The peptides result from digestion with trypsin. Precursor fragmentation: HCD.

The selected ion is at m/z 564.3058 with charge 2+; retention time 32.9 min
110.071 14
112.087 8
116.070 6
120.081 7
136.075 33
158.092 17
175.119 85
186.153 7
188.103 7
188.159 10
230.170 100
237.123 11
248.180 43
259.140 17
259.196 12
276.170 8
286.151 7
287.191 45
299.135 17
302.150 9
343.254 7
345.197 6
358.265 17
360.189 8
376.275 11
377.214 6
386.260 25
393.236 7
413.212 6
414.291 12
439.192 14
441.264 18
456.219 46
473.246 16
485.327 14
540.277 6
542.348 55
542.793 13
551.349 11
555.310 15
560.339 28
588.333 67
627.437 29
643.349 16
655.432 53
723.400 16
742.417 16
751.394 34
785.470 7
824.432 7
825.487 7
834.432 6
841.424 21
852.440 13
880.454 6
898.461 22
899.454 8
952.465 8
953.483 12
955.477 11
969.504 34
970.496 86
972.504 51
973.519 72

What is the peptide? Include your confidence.
(tmt)-GPGFYTTR
Probability correct: 99%
Not ruled out: none

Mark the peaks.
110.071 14 ?
112.087 8 imm R-NH3
116.070 6 ?
120.081 7 imm F
136.075 33 imm Y
158.092 17 y1-NH3
175.119 85 y1
186.153 7 ?
188.103 7 ?
188.159 10 ?
230.170 100 whole tag
237.123 11 ?
248.180 43 ?
259.140 17 y2-NH3
259.196 12 a1
276.170 8 y2
286.151 7 ?
287.191 45 b1
299.135 17 ?
302.150 9 int PGF
343.254 7 ?
345.197 6 ?
358.265 17 ?
360.189 8 y3-NH3
376.275 11 ?
377.214 6 y3
386.260 25 ?
393.236 7 ?
413.212 6 ?
414.291 12 ?
439.192 14 ?
441.264 18 b3
456.219 46 ?
473.246 16 ?
485.327 14 ?
540.277 6 y4
542.348 55 ?
542.793 13 ?
551.349 11 ?
555.310 15 ?
560.339 28 a4
588.333 67 b4
627.437 29 ?
643.349 16 ?
655.432 53 ?
723.400 16 a5
742.417 16 ?
751.394 34 b5
785.470 7 ?
824.432 7 ?
825.487 7 ?
834.432 6 b6-H2O
841.424 21 y7
852.440 13 b6
880.454 6 ?
898.461 22 ?
899.454 8 ?
952.465 8 ?
953.483 12 b7
955.477 11 ?
969.504 34 ?
970.496 86 ?
972.504 51 ?
973.519 72 ?

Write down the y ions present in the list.
y1, y2, y3, y4 and y7.